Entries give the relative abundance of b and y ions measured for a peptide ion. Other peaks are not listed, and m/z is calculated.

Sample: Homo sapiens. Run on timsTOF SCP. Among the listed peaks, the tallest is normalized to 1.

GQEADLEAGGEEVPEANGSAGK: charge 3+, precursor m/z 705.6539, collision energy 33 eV
315.130=0.516 <b3>
415.704=0.454 <y9(2+)>
501.194=0.639 <b5>
533.268=0.623 <y6>
604.305=0.808 <y7>
614.278=0.685 <b6>
686.821=0.800 <y15(2+)>
743.321=0.769 <b7>
751.342=0.785 <y16(2+)>
807.884=0.646 <y17(2+)>
814.358=0.446 <b8>
830.400=1.000 <y9>
928.401=0.377 <b10>
1057.443=0.415 <b11>
1186.486=0.269 <b12>
1285.554=0.516 <b13>

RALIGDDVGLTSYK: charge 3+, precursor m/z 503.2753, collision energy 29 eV
228.146=0.831 <b2>
310.176=0.469 <y2>
341.230=0.385 <b3>
397.208=0.539 <y3>
420.732=1.000 <b8(2+)>
454.314=0.984 <b4>
498.256=0.562 <y4>
499.245=0.508 <y9(2+)>
505.785=0.592 <b10(2+)>
511.335=0.723 <b5>
611.340=0.400 <y5>
626.362=0.615 <b6>
668.361=0.662 <y6>
741.389=0.677 <b7>
767.430=0.454 <y7>
897.479=0.861 <b9>

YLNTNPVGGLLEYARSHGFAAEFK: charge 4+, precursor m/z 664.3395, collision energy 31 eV
391.198=0.275 <b3>
423.224=0.494 <y3>
492.245=0.445 <b4>
606.288=0.291 <b5>
610.812=0.621 <y11(2+)>
756.865=0.412 <y13(2+)>
813.407=0.049 <y14(2+)>
898.460=0.297 <y16(2+)>
926.971=0.417 <y17(2+)>
1025.031=1.000 <y19(2+)>

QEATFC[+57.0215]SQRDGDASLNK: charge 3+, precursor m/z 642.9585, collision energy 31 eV
261.156=0.559 <y2>
647.336=1.000 <y6>
675.807=0.915 <y12(2+)>
749.341=0.695 <y13(2+)>
799.865=0.813 <y14(2+)>
824.324=0.593 <b7>

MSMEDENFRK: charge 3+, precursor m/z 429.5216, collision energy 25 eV
219.080=0.609 <b2>
450.282=0.809 <y3>
469.222=0.991 <y7(2+)>
534.743=0.609 <y8(2+)>
564.325=0.513 <y4>
578.259=1.000 <y9(2+)>
594.190=0.522 <b5>
693.368=0.617 <y5>
808.395=0.783 <y6>
937.437=0.991 <y7>

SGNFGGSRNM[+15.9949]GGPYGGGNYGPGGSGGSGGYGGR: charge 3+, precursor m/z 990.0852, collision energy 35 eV
259.104=0.516 <b3>
289.162=0.062 <y3>
406.172=0.348 <b4>
452.225=0.900 <y4>
463.194=0.435 <b5>
533.239=0.658 <y13(2+)>
561.750=0.820 <y14(2+)>
566.268=0.360 <y6>
607.247=0.373 <b7>
699.796=1.000 <b14(2+)>
700.303=0.472 <y16(2+)>
785.835=0.727 <y19(2+)>
842.350=0.491 <b18(2+)>
877.391=0.149 <b9>
911.397=0.236 <y11>
915.893=0.795 <y21(2+)>
923.882=0.652 <b19(2+)>
944.404=0.553 <y22(2+)>
952.392=0.416 <b20(2+)>
1065.471=0.609 <y13>
1103.454=0.342 <y25(2+)>
1122.492=0.317 <y14>
1138.469=0.280 <b12>
1282.042=0.404 <y29(2+)>
1285.556=0.056 <y15>

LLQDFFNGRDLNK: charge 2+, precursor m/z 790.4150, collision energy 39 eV
355.234=0.544 <b3>
374.240=0.667 <y3>
470.261=1.000 <b4>
489.267=0.675 <y4>
617.329=0.903 <b5>
702.389=0.290 <y6>
764.398=0.456 <b6>
816.432=0.588 <y7>
878.441=0.158 <b7>
963.501=0.737 <y8>
1225.596=0.360 <y10>

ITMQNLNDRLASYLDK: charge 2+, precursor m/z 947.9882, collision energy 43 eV
262.140=0.190 <y2>
375.224=1.000 <y3>
474.238=0.439 <b4>
538.287=0.444 <y4>
588.281=0.481 <b5>
625.319=0.164 <y5>
696.356=0.148 <y6>
965.541=0.354 <y8>
1080.568=0.323 <y9>

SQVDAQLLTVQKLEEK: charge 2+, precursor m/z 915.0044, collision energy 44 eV
430.193=0.468 <b4>
501.230=0.992 <b5>
629.289=0.651 <b6>
646.377=0.317 <y5>
742.373=0.516 <b7>
974.552=0.381 <y8>
1087.636=0.071 <y9>
1328.778=1.000 <y11>

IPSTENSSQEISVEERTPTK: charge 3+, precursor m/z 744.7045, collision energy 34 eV
345.213=0.092 <y3>
580.320=0.567 <y10(2+)>
602.362=0.658 <y5>
729.341=0.658 <b7>
852.924=0.075 <y15(2+)>
893.926=0.808 <b16(2+)>
959.516=0.325 <y8>
1011.485=1.000 <y18(2+)>
1073.475=0.517 <b10>

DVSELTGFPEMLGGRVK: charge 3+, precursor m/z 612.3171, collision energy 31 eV
302.135=0.422 <b3>
431.177=0.556 <b4>
493.776=0.855 <y9(2+)>
516.325=0.789 <y5>
567.310=0.550 <y10(2+)>
595.821=0.794 <y11(2+)>
629.409=0.461 <y6>
646.345=0.855 <y12(2+)>
702.330=0.717 <b7>
702.887=0.511 <y13(2+)>
760.450=0.383 <y7>
767.408=0.689 <y14(2+)>
810.924=1.000 <y15(2+)>
849.399=0.472 <b8>
889.492=0.428 <y8>
986.545=0.261 <y9>
1291.683=0.278 <y12>

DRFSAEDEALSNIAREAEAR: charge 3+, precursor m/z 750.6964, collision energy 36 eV
506.236=0.791 <b4>
515.275=0.328 <y9(2+)>
650.852=0.911 <y12(2+)>
715.373=0.702 <y13(2+)>
724.836=1.000 <b13(2+)>
760.355=0.388 <b14(2+)>
772.887=0.955 <y14(2+)>
802.417=0.642 <y7>
821.342=0.620 <b7>
838.405=0.731 <b15(2+)>
872.927=0.970 <y16(2+)>
916.443=0.791 <y17(2+)>
1002.966=0.485 <b18(2+)>
1021.422=0.067 <b9>
1038.485=0.620 <b19(2+)>